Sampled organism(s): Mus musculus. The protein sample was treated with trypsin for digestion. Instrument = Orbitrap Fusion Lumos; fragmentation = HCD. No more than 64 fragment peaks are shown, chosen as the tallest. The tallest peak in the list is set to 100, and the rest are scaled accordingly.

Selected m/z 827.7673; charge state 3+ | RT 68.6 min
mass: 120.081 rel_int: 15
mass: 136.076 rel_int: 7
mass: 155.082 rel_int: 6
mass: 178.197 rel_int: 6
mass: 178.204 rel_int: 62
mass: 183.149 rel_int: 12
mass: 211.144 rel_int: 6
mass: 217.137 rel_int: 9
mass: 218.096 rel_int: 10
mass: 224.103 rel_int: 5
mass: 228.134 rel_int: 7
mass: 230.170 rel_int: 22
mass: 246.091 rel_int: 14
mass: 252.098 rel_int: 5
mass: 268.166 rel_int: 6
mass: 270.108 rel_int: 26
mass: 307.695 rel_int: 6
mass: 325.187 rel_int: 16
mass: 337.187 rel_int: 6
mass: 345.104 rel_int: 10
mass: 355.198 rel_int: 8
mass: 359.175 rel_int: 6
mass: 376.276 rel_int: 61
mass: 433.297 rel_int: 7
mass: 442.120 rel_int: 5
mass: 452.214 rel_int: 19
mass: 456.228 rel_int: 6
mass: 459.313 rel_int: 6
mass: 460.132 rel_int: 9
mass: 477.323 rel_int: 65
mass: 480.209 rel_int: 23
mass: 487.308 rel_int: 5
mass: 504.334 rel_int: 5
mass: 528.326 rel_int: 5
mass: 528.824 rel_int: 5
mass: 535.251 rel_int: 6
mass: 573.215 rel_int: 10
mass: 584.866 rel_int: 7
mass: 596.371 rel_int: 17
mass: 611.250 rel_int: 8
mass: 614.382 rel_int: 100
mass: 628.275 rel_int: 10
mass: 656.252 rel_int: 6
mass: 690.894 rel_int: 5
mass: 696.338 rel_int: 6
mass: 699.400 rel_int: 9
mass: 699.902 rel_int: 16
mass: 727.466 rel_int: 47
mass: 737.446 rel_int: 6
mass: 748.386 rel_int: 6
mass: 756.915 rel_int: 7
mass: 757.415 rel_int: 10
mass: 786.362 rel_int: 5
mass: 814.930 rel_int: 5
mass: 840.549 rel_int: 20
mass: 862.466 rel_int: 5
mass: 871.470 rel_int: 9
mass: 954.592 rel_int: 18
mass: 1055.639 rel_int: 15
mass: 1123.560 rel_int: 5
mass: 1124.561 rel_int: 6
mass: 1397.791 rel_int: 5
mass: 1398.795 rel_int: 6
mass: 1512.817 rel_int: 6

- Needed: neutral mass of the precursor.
  Computed: 2480.280 Da. Method: (m/z − 1.00728) × 3.

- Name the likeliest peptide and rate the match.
  1) DGPLNMILDDGGDLTNLIHTK[+229.1629], probability 0.99

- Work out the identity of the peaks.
  * 376.276 = y1
* 477.323 = y2
* 614.382 = y3
* 307.695 = y3(2+)
* 727.466 = y4
* 840.549 = y5
* 954.592 = y6
* 1055.639 = y7
* 528.326 = y7(2+)
* 584.866 = y8(2+)
* 1397.791 = y11
* 699.400 = y11(2+)
* 1512.817 = y12
* 756.915 = y12(2+)
* 270.108 = b3
* 628.275 = b6
* 459.313 = y2-18
* 596.371 = y3-18
* 690.894 = y11-17(2+)
* 252.098 = b3-18
* 480.209 = b5-17
* 611.250 = b6-17
* 155.082 = int. GP
* 183.149 = int. PL-28
* 211.144 = int. PL
* 218.096 = int. NM-28
* 228.134 = int. LN
* 246.091 = int. NM
* 268.166 = int. GPL
* 325.187 = int. PLN
* 345.104 = int. DDGG
* 359.175 = int. LNM
* 456.228 = int. PLNM
* 230.170 = tag ion
* 528.824 = y7(2+) isotope
* 757.415 = y12(2+) isotope
* 1398.795 = y11 isotope

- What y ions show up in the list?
  y1, y2, y3, y4, y5, y6, y7, y8, y11 and y12.

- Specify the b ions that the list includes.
  b3 and b6.

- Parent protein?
  Adenosylhomocysteinase (Ahcy, P50247), residues 122 to 142; number of other genes with the same peptide: 3.

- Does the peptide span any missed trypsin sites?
  No missed sites.